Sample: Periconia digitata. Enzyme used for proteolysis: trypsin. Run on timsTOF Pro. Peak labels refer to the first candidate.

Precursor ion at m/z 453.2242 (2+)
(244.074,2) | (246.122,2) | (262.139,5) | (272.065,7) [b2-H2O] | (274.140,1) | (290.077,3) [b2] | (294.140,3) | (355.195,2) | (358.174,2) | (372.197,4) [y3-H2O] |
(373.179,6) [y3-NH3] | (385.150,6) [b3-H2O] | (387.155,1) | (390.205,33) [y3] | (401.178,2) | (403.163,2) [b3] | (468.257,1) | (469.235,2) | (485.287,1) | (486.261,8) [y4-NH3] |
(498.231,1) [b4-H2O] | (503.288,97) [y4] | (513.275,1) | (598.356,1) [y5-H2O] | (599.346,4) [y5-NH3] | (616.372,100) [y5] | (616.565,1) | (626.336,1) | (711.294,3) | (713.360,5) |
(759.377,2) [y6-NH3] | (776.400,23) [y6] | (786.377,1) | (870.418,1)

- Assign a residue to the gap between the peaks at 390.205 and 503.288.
  The interval measures 113.083 and matches leucine or isoleucine (L/I), residue mass 113.084.

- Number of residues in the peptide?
  7 amino acid residues.

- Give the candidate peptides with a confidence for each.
  EC(cam)ILQSR (very strong)

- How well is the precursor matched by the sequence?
  The theoretical m/z is 453.2291, which gives an error of -10.8 ppm.

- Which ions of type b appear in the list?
  b2 and b3.